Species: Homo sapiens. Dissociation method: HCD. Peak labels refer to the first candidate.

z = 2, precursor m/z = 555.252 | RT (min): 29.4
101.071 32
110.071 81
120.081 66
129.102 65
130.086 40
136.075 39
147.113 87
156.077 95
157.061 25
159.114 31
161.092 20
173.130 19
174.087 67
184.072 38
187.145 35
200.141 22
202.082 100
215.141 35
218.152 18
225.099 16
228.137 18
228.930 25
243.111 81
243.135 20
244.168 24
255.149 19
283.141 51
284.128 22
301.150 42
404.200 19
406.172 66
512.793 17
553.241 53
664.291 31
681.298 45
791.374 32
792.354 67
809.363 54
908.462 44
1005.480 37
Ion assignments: y1 +H = 156.08, y2 +S = 243.11, y3 +Y = 406.17, y4 +F = 553.24, y5 +Q = 681.30, y6 +Q = 809.36, b2 +NS = 202.08, b3 +V = 301.15, y2-H2O = 225.10, b2-H2O = 184.07, b3-H2O = 283.14, a2 = 174.09, immonium Q = 101.07, immonium H = 110.07, immonium F = 120.08, immonium Y = 136.08
Rank 1: NSVQQFYSH
Match probability: 99%
PTMs: none | Monoisotopic mass: 1108.4938 Da | Explained intensity: 55% | Source protein: EMILIN-2 (EMILIN2, Q9BXX0) | Residues: 760-768 | Measured neutral mass: 1108.489 Da | Order not fixed by the main ion series: N1-S2